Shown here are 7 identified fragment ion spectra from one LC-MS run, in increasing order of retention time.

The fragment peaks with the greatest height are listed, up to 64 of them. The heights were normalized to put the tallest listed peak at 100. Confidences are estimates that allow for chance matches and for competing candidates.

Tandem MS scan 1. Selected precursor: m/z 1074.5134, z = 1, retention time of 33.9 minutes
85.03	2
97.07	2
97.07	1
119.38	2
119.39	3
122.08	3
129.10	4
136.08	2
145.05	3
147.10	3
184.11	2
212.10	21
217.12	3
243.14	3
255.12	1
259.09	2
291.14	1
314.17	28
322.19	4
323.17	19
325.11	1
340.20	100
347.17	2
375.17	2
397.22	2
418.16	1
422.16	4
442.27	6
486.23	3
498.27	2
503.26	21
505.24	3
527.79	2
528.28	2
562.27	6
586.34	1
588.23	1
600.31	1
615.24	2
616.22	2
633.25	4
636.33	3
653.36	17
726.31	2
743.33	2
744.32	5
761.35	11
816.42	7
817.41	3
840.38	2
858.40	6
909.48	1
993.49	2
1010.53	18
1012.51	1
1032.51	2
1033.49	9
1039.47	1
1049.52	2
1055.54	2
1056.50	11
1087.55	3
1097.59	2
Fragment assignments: 217.12 = y2 +PT, 314.17 = y3 +P, 442.27 = y4 +K, 653.36 = y6 +PN, 816.42 = y7 +Y, 259.09 = b2 +EE, 422.16 = b3 +Y, 633.25 = b5 +PN, 761.35 = b6 +K, 858.40 = b7 +P, 636.33 = y6-NH3, 615.24 = b5-H2O, 616.22 = b5-NH3, 744.32 = b6-NH3, 1056.50 = precursor-H2O, 340.20 = int(PNK), 375.17 = int(YPN), 503.26 = int(YPNK), 136.08 = imm Y
Ranked matches:
1. EEYPNKPPT [confident, 99%]

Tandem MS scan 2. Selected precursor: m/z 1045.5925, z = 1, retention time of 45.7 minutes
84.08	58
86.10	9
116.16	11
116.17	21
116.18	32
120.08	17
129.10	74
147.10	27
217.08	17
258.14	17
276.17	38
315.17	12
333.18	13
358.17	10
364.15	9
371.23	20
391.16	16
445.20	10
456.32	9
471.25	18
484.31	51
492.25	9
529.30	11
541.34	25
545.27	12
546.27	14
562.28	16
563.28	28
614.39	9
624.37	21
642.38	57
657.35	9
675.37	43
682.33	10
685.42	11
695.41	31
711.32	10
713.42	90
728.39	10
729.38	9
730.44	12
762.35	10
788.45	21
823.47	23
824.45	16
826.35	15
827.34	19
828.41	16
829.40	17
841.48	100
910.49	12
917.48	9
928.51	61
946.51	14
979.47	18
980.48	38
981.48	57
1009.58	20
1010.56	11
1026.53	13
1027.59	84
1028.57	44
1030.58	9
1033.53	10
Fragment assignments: 333.18 = y3 +QSV, 562.28 = y6 +GTA, 675.37 = y7 +L, 788.45 = y8 +I, 917.48 = y9 +E, 258.14 = b2 +KE, 371.23 = b3 +I, 484.31 = b4 +L, 541.34 = b5 +G, 642.38 = b6 +T, 713.42 = b7 +A, 841.48 = b8 +Q, 928.51 = b9 +S, 315.17 = y3-H2O, 657.35 = y7-H2O, 624.37 = b6-H2O, 695.41 = b7-H2O, 823.47 = b8-H2O, 824.45 = b8-NH3, 910.49 = b9-H2O, 614.39 = a6, 685.42 = a7, 1027.59 = precursor-H2O, 1028.57 = precursor-NH3, 358.17 = int(GTAQ), 84.08 = imm K-NH3, 86.10 = imm L/I
Ranked matches:
1. KEILGTAQSV [confident, 99%]

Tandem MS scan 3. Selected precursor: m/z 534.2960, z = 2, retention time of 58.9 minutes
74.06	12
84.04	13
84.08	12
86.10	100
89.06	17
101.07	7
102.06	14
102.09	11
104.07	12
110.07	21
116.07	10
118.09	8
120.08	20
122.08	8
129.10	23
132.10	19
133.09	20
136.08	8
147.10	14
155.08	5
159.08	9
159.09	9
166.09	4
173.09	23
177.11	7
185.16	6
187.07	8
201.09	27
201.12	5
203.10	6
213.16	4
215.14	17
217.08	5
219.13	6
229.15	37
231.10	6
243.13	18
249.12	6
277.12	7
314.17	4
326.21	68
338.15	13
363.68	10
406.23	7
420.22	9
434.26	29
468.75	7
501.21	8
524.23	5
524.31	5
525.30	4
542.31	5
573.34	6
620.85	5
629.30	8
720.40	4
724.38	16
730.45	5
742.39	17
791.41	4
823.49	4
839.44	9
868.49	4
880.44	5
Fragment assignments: 132.10 = y1 +L, 229.15 = y2 +P, 326.21 = y3 +P, 730.45 = y6 +YKI, 434.26 = y7 2+ +H, 201.09 = b2 +AE, 338.15 = b3 +H, 501.21 = b4 +Y, 629.30 = b5 +K, 742.39 = b6 +I, 839.44 = b7 +P, 420.22 = b7 2+, 468.75 = b8 2+ +P, 724.38 = b6-H2O, 173.09 = a2, 542.31 = int(HYKI), 84.04 = imm E-H2O, 84.08 = imm K-NH3, 86.10 = imm L/I, 102.06 = imm E, 110.07 = imm H, 136.08 = imm Y
Ranked matches:
1. AEHYKIPPL [confident, 99%]

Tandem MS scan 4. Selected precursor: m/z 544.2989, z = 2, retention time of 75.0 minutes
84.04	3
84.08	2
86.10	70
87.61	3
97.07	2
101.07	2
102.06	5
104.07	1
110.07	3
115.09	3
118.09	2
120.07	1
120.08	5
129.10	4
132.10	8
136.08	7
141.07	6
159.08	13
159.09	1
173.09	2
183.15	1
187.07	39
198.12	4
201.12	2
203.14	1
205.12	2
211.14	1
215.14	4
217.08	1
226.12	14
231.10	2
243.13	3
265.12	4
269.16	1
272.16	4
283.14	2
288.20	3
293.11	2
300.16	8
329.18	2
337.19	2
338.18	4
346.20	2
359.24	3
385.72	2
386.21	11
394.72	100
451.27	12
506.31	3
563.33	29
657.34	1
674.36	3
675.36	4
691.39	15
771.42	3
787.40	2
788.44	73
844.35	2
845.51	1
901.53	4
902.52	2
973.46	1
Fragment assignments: 132.10 = y1 +L, 288.20 = y2 +R, 359.24 = y3 +A, 506.31 = y4 +F, 563.33 = y5 +G, 691.39 = y6 +Q, 346.20 = y6 2+, 788.44 = y7 +P, 394.72 = y7 2+, 901.53 = y8 +L, 451.27 = y8 2+, 187.07 = b2 +GE, 300.16 = b3 +L, 674.36 = y6-NH3, 771.42 = y7-NH3, 386.21 = y7-NH3 2+, 159.08 = a2, 272.16 = a3, 183.15 = int(LP-CO), 198.12 = int(PQ-CO), 211.14 = int(LP), 215.14 = int(EL-CO), 226.12 = int(PQ), 243.13 = int(EL), 283.14 = int(PQG), 657.34 = int(PQGFAR), 84.04 = imm E-H2O, 86.10 = imm L/I, 101.07 = imm Q, 102.06 = imm E, 120.08 = imm F
Ranked matches:
1. GELPQGFARL [confident, 99%]

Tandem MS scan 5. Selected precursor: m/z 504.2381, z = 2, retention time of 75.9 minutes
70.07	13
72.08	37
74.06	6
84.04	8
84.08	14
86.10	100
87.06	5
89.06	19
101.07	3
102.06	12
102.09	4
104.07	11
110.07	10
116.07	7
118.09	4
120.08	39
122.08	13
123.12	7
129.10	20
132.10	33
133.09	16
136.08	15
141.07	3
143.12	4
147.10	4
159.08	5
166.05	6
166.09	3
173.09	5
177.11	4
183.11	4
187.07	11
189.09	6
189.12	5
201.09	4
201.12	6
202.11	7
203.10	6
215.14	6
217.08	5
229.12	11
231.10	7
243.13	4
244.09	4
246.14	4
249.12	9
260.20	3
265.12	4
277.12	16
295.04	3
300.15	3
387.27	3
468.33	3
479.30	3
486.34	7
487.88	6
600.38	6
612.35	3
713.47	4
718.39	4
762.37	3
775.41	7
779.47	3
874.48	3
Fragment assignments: 132.10 = y1 +L, 246.14 = y2 +N, 277.12 = b2 +FE, 229.12 = y2-NH3, 249.12 = a2, 244.09 = int(GEG), 300.15 = int(EIG), 84.04 = imm E-H2O, 86.10 = imm L/I, 87.06 = imm N, 102.06 = imm E, 120.08 = imm F
Ranked matches:
1. FEIGEGENL [fairly confident, 85%]

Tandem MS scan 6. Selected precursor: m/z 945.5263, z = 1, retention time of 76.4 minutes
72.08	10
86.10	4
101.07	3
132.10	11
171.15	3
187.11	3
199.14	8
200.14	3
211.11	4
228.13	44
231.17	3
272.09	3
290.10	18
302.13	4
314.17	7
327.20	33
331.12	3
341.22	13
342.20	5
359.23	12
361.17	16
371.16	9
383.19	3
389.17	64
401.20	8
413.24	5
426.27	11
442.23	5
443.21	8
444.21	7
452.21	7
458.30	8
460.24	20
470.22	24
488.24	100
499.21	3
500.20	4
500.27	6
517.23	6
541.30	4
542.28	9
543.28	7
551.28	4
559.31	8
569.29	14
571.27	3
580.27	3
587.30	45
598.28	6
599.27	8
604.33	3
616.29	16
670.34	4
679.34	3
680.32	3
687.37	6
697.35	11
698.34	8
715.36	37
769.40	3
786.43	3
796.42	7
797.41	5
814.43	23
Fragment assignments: 132.10 = y1 +L, 231.17 = y2 +V, 359.23 = y3 +Q, 458.30 = y4 +V, 290.10 = b3 +SSD, 389.17 = b4 +V, 488.24 = b5 +V, 587.30 = b6 +V, 715.36 = b7 +Q, 814.43 = b8 +V, 341.22 = y3-H2O, 371.16 = b4-H2O, 470.22 = b5-H2O, 569.29 = b6-H2O, 697.35 = b7-H2O, 698.34 = b7-NH3, 796.42 = b8-H2O, 797.41 = b8-NH3, 361.17 = a4, 460.24 = a5, 559.31 = a6, 687.37 = a7, 171.15 = int(VV-CO), 199.14 = int(VV), 200.14 = int(VQ-CO), 228.13 = int(VQ), 302.13 = int(SDV), 314.17 = int(DVV), 327.20 = int(VVQ), 401.20 = int(SDVV), 413.24 = int(DVVV), 426.27 = int(VVVQ), 72.08 = imm V, 86.10 = imm L/I, 101.07 = imm Q
Ranked matches:
1. SSDVVVQVL [confident, 98%]

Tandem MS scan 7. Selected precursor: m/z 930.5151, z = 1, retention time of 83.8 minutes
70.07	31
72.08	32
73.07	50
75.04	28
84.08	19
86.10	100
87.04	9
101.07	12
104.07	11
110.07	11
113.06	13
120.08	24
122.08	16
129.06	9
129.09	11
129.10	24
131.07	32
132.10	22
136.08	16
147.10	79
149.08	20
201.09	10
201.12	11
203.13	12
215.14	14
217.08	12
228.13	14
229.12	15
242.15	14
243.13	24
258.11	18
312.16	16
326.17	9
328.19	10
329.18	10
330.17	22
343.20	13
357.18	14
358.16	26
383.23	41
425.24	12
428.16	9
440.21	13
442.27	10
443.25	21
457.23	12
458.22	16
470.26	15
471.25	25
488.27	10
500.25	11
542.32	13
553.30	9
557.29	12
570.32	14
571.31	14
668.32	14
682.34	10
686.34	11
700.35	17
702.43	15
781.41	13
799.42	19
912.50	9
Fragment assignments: 132.10 = y1 +L, 488.27 = y4 +QDL, 243.13 = b2 +LE, 330.17 = b3 +S, 443.25 = b4 +L, 571.31 = b5 +Q, 686.34 = b6 +D, 799.42 = b7 +L, 470.26 = y4-H2O, 471.25 = y4-NH3, 425.24 = b4-H2O, 553.30 = b5-H2O, 668.32 = b6-H2O, 781.41 = b7-H2O, 215.14 = a2, 912.50 = precursor-H2O, 329.18 = int(SLQ), 357.18 = int(LQD), 458.22 = int(ESLQ), 86.10 = imm L/I, 101.07 = imm Q
Ranked matches:
1. LESLQDLL [fairly confident, 90%]
2. LESIQEVL [doubtful, 10%]

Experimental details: Source organism: Homo sapiens. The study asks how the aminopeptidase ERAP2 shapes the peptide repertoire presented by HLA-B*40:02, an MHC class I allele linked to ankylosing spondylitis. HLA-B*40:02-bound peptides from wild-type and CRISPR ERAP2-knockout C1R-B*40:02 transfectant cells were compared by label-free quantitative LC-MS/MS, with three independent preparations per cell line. Recorded for this sample: strain: HMy2.C1R transfected with HLA-B*40:02; material: B lymphoblastoid cells; extract: HLA class I-bound peptides (W6/32 immunoaffinity, acid elution). These peptides were analyzed without prior protease digestion. Acquisition details: instrument Q Exactive, fragmentation HCD.